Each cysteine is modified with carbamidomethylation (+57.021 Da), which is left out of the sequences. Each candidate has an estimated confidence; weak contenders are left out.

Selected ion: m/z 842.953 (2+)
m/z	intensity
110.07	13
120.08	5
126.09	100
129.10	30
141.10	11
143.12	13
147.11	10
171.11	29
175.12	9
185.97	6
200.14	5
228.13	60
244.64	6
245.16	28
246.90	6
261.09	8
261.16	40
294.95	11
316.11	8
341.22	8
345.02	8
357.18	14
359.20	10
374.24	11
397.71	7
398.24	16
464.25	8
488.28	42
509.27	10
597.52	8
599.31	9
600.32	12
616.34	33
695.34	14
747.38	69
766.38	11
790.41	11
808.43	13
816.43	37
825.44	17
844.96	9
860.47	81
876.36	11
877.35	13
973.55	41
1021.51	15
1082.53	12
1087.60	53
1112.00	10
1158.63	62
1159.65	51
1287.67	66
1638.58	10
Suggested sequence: GLGK(ac)EANLLMQNLNK
Confidence: 90%
Other possibilities: (ac)-GLGKEANLLMQNLNK (5%)
Modified residues: acetylation on K4
Elemental formula: C72H125N21O23S
Monoisotopic mass: 1683.8978 Da
Intensity explained: 71%
Cleavages seen: 13 of 14
Precursor neutral mass: 1683.891 Da
Peak identities (first sequence): imm(K(ac)-NH3) at 126.09 | y7 at 860.47 | y6 at 747.38 | y11 at 1287.67 | y10 at 1158.63 | b3 at 228.13 | y9 at 1087.60 | y4 at 488.28 | y8 at 973.55 | y2 at 261.16 | y5 at 616.34 | y1-H2O at 129.10 | b2 at 171.11 | b8 at 825.44 | b4 at 398.24 | int. GK(ac)E at 357.18 | b7-NH3 at 695.34 | b8-NH3 at 808.43 | a2 at 143.12 | y3 at 374.24 | b5-H2O at 509.27 | y1 at 147.11 | b11^2 at 599.31 | int. LGK(ac) at 341.22 | a3 at 200.14

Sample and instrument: Origin (species): Homo sapiens. Proteins were proteolysed with trypsin. Fragmentation method: HCD.